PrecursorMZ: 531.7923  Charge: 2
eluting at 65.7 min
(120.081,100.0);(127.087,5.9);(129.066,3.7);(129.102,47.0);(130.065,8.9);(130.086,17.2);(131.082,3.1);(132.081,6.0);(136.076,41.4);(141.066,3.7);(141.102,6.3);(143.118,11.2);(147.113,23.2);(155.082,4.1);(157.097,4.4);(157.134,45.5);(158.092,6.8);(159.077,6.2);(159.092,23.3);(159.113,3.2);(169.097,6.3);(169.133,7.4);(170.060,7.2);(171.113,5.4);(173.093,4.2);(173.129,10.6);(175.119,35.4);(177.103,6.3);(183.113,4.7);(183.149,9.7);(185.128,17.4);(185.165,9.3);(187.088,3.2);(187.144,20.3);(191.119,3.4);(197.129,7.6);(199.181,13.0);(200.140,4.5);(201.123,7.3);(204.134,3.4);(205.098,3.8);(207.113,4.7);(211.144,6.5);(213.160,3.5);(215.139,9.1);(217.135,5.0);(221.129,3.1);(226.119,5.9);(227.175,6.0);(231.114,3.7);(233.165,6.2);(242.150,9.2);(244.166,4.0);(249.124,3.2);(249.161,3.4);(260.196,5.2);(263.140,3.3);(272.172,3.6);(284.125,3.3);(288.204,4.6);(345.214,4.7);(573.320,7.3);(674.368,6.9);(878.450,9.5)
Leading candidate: ALGFTGPMLR
How sure: very likely
Could also be: none in contention
Formula: C48H79N13O12S
Theoretical neutral mass: 1061.5692 Da
Bonds covered: 6 of 9
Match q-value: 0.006
Residues the ladder does not order: A1-L2, G6-M8
What each peak is: 175.119: y1, 288.204: y2, 573.320: y5, 674.368: y6, 878.450: y8, 185.128: b2, 242.150: b3, 158.092: y1-NH3, 157.134: a2, 120.081: immonium F

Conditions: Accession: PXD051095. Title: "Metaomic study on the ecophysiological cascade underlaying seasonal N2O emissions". Experimental condition: organism: wastewater treatment plant microbial community; extract: total protein, tryptic peptides. The protease here was trypsin. Mass spectrometer Q Exactive Plus, fragmentation HCD.